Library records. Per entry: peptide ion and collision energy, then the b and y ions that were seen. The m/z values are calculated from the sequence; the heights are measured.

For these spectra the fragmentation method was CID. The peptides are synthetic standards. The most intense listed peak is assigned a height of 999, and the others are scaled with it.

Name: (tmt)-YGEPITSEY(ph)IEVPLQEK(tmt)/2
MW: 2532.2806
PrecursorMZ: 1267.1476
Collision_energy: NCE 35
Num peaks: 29
376.276 70 y1
393.234 30 b1
450.255 50 b2
505.318 60 y2
579.298 300 b3
633.377 60 y3
676.350 50 b4
746.461 30 y4
789.434 170 b5
843.514 999 y5
872.934 40 y12^2+
890.482 80 b6
942.582 200 y6
977.514 50 b7
1071.034 30 y16^2+
1071.625 110 y7
1106.557 100 b8
1184.709 100 y8
1349.586 60 b9
1427.739 70 y9
1462.670 60 b10
1556.781 20 y10
1591.713 150 b11
1643.813 70 y11
1690.781 370 b12
1744.861 90 y12
1857.945 50 y13
1900.918 10 b14
1954.998 120 y14

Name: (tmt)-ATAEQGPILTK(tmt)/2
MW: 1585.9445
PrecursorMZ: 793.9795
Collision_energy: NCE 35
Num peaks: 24
301.207 160 b1
376.276 320 y1
400.776 20 y5^2+
402.255 220 b2
429.287 40 y6^2+
473.292 240 b3
477.323 529 y2
557.837 10 y8^2+
590.407 519 y3
602.335 769 b4
643.880 20 y10^2+
703.492 60 y4
730.393 779 b5
787.415 190 b6
800.544 390 y5
857.566 999 y6
884.468 40 b7
985.624 440 y7
997.552 410 b8
1110.636 460 b9
1114.667 310 y8
1185.704 250 y9
1211.683 210 b10
1286.752 380 y10

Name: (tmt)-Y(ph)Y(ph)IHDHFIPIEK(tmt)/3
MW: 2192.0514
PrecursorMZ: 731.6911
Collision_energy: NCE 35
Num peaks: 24
376.276 140 y1
414.773 10 y5^2+
473.200 50 b1
483.690 10 b4^2+
488.307 20 y6^2+
505.318 80 y2
541.203 50 b5^2+
556.837 70 y7^2+
609.733 380 b6^2+
614.350 20 y8^2+
618.402 60 y3
682.880 370 y9^2+
715.455 999 y4
716.230 460 b2
739.809 110 b8^2+
788.335 20 b9^2+
828.539 150 y5
829.314 90 b3
844.877 20 b10^2+
860.937 10 y11^2+
909.399 30 b11^2+
966.372 60 b4
975.608 70 y6
1081.399 130 b5

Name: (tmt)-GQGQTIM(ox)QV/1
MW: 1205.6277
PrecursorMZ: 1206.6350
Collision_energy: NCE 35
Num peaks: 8
415.250 60 b2
472.272 50 b3
600.330 250 b4
701.378 380 b5
814.462 999 b6
920.451 20 y8
961.497 300 b7
1089.556 460 b8

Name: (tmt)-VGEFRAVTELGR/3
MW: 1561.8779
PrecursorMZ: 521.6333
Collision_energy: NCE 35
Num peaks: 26
173.116 8 y3^2+
175.119 71 y1
232.140 24 y2
288.161 32 y5^2+
329.239 79 b1
345.224 380 y3
386.260 87 b2
409.740 143 b5^2+
445.258 24 b6^2+
451.264 32 y8^2+
474.267 103 y4
494.793 95 b7^2+
515.303 999 b3
524.799 16 y9^2+
545.316 63 b8^2+
575.315 285 y5
589.320 16 y10^2+
609.838 793 b9^2+
617.831 135 y11^2+
662.371 55 b4
666.380 182 b10^2+
674.383 151 y6
694.890 468 b11^2+
745.420 309 y7
818.472 32 b5
889.509 24 b6

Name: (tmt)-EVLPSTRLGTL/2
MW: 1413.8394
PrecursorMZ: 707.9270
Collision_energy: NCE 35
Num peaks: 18
233.150 10 y2
359.213 470 b1
458.281 599 b2
506.803 180 b7^2+
559.356 30 y5
563.345 50 b8^2+
571.365 919 b3
591.856 50 b9^2+
642.380 320 b10^2+
660.404 30 y6
668.418 40 b4
747.436 40 y7
755.450 70 b5
844.489 999 y8
856.498 60 b6
957.573 400 y9
1012.599 10 b7
1056.641 380 y10

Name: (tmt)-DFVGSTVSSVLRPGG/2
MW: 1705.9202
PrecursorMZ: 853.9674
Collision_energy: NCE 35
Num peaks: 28
345.197 450 b1
386.215 50 y4
436.253 20 y9^2+
492.266 440 b2
499.299 50 y5
591.334 430 b3
598.367 60 y6
648.355 160 b4
681.872 20 y14^2+
685.399 110 y7
735.387 170 b5
739.414 849 b12^2+
772.431 290 y8
787.941 40 b13^2+
816.451 150 b14^2+
836.435 370 b6
871.500 150 y9
935.504 150 b7
972.547 180 y10
1022.536 110 b8
1059.579 200 y11
1109.568 80 b9
1116.601 999 y12
1208.636 80 b10
1215.669 380 y13
1321.720 90 b11
1362.738 420 y14
1477.821 120 b12

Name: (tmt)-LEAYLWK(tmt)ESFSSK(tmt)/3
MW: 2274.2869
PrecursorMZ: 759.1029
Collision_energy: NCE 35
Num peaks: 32
343.254 300 b1
376.276 200 y1
457.245 30 y6^2+
463.308 180 y2
472.297 380 b2
543.334 170 b3
550.340 390 y3
635.874 470 y7^2+
681.913 639 b7^2+
697.408 350 y4
706.397 569 b4
728.914 819 y8^2+
746.434 939 b8^2+
784.440 709 y5
785.456 380 y9^2+
789.950 519 b9^2+
819.481 420 b5
863.484 330 b10^2+
866.987 450 y10^2+
902.506 939 y11^2+
907.000 380 b11^2+
913.483 490 y6
950.516 150 b12^2+
967.027 999 y12^2+
1005.561 230 b6
1270.741 70 y7
1362.819 50 b7
1456.820 50 y8
1491.861 20 b8
1569.904 30 y9
1578.893 20 b9
1725.962 20 b10

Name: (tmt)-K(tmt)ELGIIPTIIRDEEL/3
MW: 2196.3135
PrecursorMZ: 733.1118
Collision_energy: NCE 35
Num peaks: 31
294.218 20 b1^2+
358.739 190 b2^2+
415.281 160 b3^2+
443.792 619 b4^2+
500.334 999 b5^2+
543.295 270 y9^2+
556.876 639 b6^2+
587.428 20 b1
599.838 30 y10^2+
605.402 20 b7^2+
655.926 80 b8^2+
661.315 40 y5
712.468 40 b9^2+
716.471 20 b2
769.010 20 b10^2+
774.399 70 y6
829.555 20 b3
847.061 10 b11^2+
886.576 60 b4
887.483 90 y7
904.574 10 b12^2+
969.095 10 b13^2+
988.531 80 y8
999.660 140 b5
1033.617 30 b14^2+
1085.584 829 y9
1112.744 140 b6
1198.668 80 y10
1311.752 20 y11
1368.773 40 y12
1481.857 20 y13

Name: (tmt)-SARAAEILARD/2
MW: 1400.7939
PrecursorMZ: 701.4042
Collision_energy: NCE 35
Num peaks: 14
408.232 31 b6^2+
521.316 94 b8^2+
544.340 62 b3
556.835 94 b9^2+
587.351 219 y5
615.378 62 b4
634.885 999 b10^2+
686.415 62 b5
787.431 62 y7
815.457 219 b6
858.468 62 y8
928.541 31 b7
1041.625 31 b8
1112.662 94 b9

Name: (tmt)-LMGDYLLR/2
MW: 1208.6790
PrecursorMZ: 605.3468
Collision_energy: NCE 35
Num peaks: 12
175.119 40 y1
288.203 10 y2
343.254 110 b1
474.295 60 b2
531.316 20 b3
564.350 999 y4
646.343 919 b4
736.399 80 y6
809.406 160 b5
867.439 170 y7
922.491 250 b6
1035.575 180 b7

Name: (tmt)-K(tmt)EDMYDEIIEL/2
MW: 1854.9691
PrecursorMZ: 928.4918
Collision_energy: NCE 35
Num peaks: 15
563.304 20 b5^2+
587.428 20 b1
620.818 440 b6^2+
685.339 619 b7^2+
716.471 20 b2
741.881 939 b8^2+
798.423 769 b9^2+
831.498 120 b3
862.945 999 b10^2+
894.445 10 y7
962.538 10 b4
1240.628 40 b6
1369.671 30 b7
1482.755 30 b8
1595.839 10 b9

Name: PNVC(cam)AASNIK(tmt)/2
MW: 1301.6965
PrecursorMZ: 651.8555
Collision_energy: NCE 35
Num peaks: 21
212.103 180 b2
311.171 240 b3
376.276 999 y1
381.240 20 y5^2+
416.758 10 y6^2+
471.202 180 b4
489.360 500 y2
496.773 20 y7^2+
542.239 210 b5
546.308 100 y8^2+
603.403 470 y3
613.276 280 b6
690.435 979 y4
700.308 120 b7
761.472 769 y5
814.351 160 b8
832.509 559 y6
927.435 330 b9
992.540 559 y7
1091.608 210 y8
1205.651 10 y9